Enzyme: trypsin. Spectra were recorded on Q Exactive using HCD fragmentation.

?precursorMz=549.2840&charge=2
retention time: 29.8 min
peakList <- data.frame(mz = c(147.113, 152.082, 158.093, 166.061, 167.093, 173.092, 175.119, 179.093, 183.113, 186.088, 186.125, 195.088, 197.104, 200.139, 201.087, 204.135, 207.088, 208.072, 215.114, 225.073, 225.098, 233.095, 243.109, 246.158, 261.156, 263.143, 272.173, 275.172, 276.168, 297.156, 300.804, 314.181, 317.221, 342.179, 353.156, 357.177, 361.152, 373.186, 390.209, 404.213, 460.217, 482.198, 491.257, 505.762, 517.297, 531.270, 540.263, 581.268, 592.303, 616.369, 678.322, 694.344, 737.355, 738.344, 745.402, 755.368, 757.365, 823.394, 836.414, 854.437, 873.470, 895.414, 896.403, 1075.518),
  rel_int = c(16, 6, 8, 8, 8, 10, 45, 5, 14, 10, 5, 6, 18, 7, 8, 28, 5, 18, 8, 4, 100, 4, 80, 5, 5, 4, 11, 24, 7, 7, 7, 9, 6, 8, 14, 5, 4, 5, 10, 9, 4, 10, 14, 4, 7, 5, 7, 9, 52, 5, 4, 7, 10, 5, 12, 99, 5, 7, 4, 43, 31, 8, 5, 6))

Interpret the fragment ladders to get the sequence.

Precursor (2+) at m/z 549.2840: neutral mass 1096.553 Da.

From a start of water plus a proton (19.018), the y ions read from the C-terminal end:
y1 147.113: +128.095 = K
y2 204.135: +57.022 = G
y3 275.172: +71.037 = A
y4 404.213: +129.041 = E
y5 517.297: +113.084 = L/I
y6 616.369: +99.072 = V
y7 745.402: +129.033 = E
y8 873.470: +128.068 = Q
Between the last y ion and the whole peptide (MH+): 224.09 = possibly H + S

Reading the b ions from the N-terminus, with a proton (1.007) as the start:
b2 225.098: +224.091 = possibly H + S
b3 353.156: +128.058 = Q
b4 482.198: +129.042 = E
b5 581.268: +99.070 = V
b6 694.344: +113.076 = L/I
b7 823.394: +129.050 = E
The whole peptide (MH+ - H2O) lies 256.16 above the last b ion, matching possibly K + Q

So far the sequence reads <224.091>QEVLEAGK, with masses in place of the unread parts. Read L as L or I.

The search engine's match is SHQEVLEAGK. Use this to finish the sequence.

Gap 224.091 -> SH (224.091)
Peptide mass: 1096.551 Da (calculated).

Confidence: 0.99
Peak identities: 147.113: y1; 186.125: y2-H2O; 197.104: a2; 204.135: y2; 207.088: b2-H2O; 225.098: b2; 275.172: y3; 353.156: b3; 357.177: int. QEV; 404.213: y4; 482.198: b4; 505.762: y9 2+; 517.297: y5; 581.268: b5; 616.369: y6; 694.344: b6; 745.402: y7; 823.394: b7; 873.470: y8